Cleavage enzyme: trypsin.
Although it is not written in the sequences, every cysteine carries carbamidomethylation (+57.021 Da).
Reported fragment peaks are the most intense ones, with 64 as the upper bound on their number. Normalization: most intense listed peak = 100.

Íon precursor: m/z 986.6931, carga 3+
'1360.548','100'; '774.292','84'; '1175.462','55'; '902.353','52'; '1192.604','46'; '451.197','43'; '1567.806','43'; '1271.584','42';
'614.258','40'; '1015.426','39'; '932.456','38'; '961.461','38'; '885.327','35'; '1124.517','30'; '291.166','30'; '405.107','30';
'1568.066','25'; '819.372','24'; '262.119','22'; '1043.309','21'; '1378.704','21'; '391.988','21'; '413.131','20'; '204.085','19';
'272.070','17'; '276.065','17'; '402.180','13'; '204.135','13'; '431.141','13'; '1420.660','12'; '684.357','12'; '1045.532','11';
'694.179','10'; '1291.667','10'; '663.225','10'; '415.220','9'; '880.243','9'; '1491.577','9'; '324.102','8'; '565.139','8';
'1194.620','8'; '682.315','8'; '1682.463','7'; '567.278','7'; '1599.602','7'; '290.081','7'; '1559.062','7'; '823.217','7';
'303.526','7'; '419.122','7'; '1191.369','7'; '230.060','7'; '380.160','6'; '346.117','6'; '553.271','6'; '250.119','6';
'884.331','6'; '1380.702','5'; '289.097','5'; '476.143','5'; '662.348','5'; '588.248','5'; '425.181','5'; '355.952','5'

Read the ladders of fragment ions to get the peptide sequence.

A precursor at m/z 986.6931 with charge 3+ means a neutral mass of 2957.057 Da.

Here is the y series, read from the C-terminus and starting from water plus a proton (19.018):
y2 204.135: +185.117 = a gap (could be G + K, in either order)
y3 291.166: +87.031 = S
y4 451.197: +160.031 = C(+57.02)
y5 614.258: +163.061 = Y
y6 774.292: +160.034 = C(+57.02)
y7 902.353: +128.061 = Q
y8 1015.426: +113.073 = L/I
y9 1175.462: +160.036 = C(+57.02)
y11 1360.548: +185.086 = a gap (could be A + N, or G + Q, in either order)
y12 1491.577: +131.029 = M
From the last y ion to the intact peptide (MH+): 1466.49 = a stretch that the mass alone does not identify

b ions in order from the N-terminus, measured from a proton (1.007):
b2 276.065: +275.058 = a gap (could be C(+57.02) + D, in either order)
b3 405.107: +129.042 = E
b4 565.139: +160.032 = C(+57.02)
b5 694.179: +129.040 = E
b6 823.217: +129.038 = E
b7 880.243: +57.026 = G
b8 1043.309: +163.066 = Y

b 1043.309 plus y 1491.577 differs from the neutral mass plus two protons by 424.19 = a stretch that the mass alone does not identify

From these steps alone: [gap 275.058]ECEEGY[gap 424.19]M[gap 185.086]CLQCYCS[gap 185.117]. I and L are not distinguished.

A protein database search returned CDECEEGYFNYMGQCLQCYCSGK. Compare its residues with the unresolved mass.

275.058 Da is C(+57.02)D, whose residues add up to 275.058.
424.19 Da is FNY, whose residues add up to 424.175.
185.086 Da is GQ, whose residues add up to 185.080.
185.117 Da is GK, whose residues add up to 185.116.
The whole peptide comes to 2957.053 Da, against 2957.057 measured.

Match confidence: near certain, 99%
Matched peaks:
  204.135 y2
  262.119 int FN
  272.070 int EC-18
  276.065 b2
  289.097 int QC
  290.081 int EC
  291.166 y3
  324.102 int CY
  346.117 int GQC
  402.180 int QCL
  405.107 b3
  419.122 int ECE
  425.181 int YFN
  451.197 y4
  476.143 int CEEG
  565.139 b4
  588.248 int YFNY
  614.258 y5
  694.179 b5
  774.292 y6
  823.217 b6
  880.243 b7
  884.331 y7-18
  885.327 y7-17
  902.353 y7
  1015.426 y8
  1043.309 b8
  1175.462 y9
  1360.548 y11
  1491.577 y12